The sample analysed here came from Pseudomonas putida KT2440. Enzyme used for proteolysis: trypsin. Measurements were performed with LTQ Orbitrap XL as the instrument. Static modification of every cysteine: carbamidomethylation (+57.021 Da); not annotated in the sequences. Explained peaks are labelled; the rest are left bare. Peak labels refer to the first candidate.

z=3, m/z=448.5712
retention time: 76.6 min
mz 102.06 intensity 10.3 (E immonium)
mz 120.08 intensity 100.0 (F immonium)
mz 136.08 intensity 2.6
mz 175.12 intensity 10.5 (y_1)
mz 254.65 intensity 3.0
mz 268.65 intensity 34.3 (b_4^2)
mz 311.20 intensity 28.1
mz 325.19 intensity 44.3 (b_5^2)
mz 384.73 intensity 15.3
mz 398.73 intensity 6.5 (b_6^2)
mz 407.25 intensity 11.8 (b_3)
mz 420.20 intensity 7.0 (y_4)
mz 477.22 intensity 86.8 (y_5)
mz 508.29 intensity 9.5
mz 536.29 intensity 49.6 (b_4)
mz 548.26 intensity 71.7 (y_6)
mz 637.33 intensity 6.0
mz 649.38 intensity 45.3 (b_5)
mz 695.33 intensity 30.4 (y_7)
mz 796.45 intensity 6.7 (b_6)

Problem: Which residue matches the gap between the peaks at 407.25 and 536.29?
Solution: That is a gap of 129.04, so it matches glutamate (E) (residue mass 129.04).

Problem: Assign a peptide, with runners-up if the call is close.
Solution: LRHELFAGGMGR, probability 0.99